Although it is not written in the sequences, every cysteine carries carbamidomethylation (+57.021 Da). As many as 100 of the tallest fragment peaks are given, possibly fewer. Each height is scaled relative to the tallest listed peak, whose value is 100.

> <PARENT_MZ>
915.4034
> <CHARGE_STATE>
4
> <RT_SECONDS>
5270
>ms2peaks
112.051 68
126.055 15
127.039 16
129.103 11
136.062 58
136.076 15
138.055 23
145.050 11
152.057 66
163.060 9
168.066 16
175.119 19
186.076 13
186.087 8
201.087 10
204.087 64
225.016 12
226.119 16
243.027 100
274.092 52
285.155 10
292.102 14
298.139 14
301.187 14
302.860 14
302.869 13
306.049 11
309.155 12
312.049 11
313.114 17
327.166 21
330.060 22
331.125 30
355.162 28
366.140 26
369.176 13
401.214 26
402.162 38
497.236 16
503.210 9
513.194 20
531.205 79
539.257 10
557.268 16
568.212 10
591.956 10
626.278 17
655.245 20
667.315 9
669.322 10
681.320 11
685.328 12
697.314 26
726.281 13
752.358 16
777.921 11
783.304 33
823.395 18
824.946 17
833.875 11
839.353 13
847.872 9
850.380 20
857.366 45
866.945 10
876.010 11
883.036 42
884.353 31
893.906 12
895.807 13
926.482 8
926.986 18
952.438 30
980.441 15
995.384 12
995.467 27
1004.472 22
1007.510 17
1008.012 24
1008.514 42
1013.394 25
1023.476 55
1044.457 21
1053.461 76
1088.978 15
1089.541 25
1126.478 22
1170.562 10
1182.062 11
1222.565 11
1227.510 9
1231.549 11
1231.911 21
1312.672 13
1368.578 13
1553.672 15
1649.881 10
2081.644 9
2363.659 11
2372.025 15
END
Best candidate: DSQAEPTQPEQAAEAPAEGGPQTNQLETGASS[Phospho]PER (secure, 98%)
Modifications: phosphorylation on S32 | Chemical formula: C145H229N44O65P | Calculated monoisotopic mass: 3657.5704 Da | Bonds covered: 17 of 34 | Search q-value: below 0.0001
Matched peaks: [(175.119, "y1 +R"), (401.214, "y3 +PE"), (568.212, "y4 +S[Phospho]"), (655.245, "y5 +S"), (726.281, "y6 +A"), (783.304, "y7 +G"), (884.353, "y8 +T"), (1013.394, "y9 +E"), (1126.478, "y10 +L"), (1368.578, "y12 +NQ"), (847.872, "y15²⁺ +PQT"), (1053.461, "y20²⁺"), (1088.978, "y21²⁺ +A"), (331.125, "b3 +DSQ"), (402.162, "b4 +A"), (531.205, "b5 +E"), (857.366, "b8 +PTQ"), (1553.672, "b15"), (557.268, "y5-H3PO4"), (685.328, "y7-H3PO4"), (995.384, "y9-H2O"), (1004.472, "y20-H3PO4²⁺"), (1044.457, "y20-H2O²⁺"), (313.114, "b3-H2O"), (513.194, "b5-H2O"), (839.353, "b8-H2O"), (503.210, "a5"), (298.139, "int(AEP)"), (309.155, "int(PTQ-H2O)"), (327.166, "int(PTQ)"), (355.162, "int(QPE)"), (369.176, "int(AEAP)"), (497.236, "int(PEQAA)"), (626.278, "int(PEQAAE)"), (681.320, "int(PTQPEQ)")]

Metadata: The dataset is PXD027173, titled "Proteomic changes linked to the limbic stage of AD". Material from Homo sapiens was analysed. Proteins were cut into peptides with trypsin. Acquisition details: instrument Q Exactive HF, fragmentation HCD.